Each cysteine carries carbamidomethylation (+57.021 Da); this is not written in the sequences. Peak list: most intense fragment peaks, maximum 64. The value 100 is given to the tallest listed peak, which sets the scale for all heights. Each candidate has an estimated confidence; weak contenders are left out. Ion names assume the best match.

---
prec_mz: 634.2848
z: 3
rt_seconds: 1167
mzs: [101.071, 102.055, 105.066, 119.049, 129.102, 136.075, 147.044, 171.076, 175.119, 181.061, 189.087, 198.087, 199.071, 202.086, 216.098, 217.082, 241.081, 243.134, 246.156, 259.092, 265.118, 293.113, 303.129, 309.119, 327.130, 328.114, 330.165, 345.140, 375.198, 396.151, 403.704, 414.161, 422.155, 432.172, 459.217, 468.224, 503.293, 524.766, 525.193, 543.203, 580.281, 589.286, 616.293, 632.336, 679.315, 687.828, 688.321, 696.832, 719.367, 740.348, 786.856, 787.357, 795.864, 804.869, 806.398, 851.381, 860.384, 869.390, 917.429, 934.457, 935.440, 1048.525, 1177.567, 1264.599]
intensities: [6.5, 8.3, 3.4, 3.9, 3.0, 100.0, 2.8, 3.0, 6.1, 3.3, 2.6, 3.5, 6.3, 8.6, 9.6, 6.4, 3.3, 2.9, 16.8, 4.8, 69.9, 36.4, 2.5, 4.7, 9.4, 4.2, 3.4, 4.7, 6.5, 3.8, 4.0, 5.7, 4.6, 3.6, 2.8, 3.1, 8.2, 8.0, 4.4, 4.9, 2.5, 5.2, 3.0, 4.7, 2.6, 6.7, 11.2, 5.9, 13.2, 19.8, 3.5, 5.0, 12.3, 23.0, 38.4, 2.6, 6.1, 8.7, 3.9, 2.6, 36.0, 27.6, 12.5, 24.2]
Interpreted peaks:
175.119  y(1)+
246.156  y(2)+
375.198  y(3)+
503.293  y(4)+
632.336  y(5)+
719.367  y(6)+
806.398  y(7)+
403.704  y(7)++
935.440  y(8)+
468.224  y(8)++
1048.525  y(9)+
524.766  y(9)++
1177.567  y(10)+
589.286  y(10)++
1264.599  y(11)+
696.832  y(12)++
740.348  y(13)++
804.869  y(14)++
869.390  y(15)++
293.113  b(2)+
422.155  b(3)+
917.429  y(8)-H2O+
459.217  y(8)-H2O++
580.281  y(10)-H2O++
687.828  y(12)-H2O++
688.321  y(12)-NH3++
795.864  y(14)-H2O++
860.384  y(15)-H2O++
265.118  a(2)+
189.087  int. ES-CO
198.087  int. SQ-H2O
199.071  int. ES-H2O
216.098  int. SQ
217.082  int. ES
241.081  int. EE-H2O
243.134  int. EL
259.092  int. EE
303.129  int. SQS
327.130  int. ESQ-H2O
330.165  int. SEL
345.140  int. ESQ
432.172  int. ESQS
101.071  Q immonium
102.055  E immonium
136.075  Y immonium
Putative peptide: YEESQSELESSQ[Deamidated]KEAR
Confidence in the match: 99%
Other possibilities: none
Formula: C77H121N21O35
Precursor mass error: -0.4 ppm
Bonds covered: 15 of 15
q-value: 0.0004
Precursor neutral mass: 1899.833 Da

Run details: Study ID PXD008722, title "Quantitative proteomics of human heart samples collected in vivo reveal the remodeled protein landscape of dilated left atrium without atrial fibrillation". The sample was taken from Homo sapiens. Conditions of this sample: material: right atrium biopsy; clinical group: mitral valve regurgitation; fraction: 4. Proteolytic enzyme: trypsin. MS/MS on Q Exactive, fragmentation by HCD.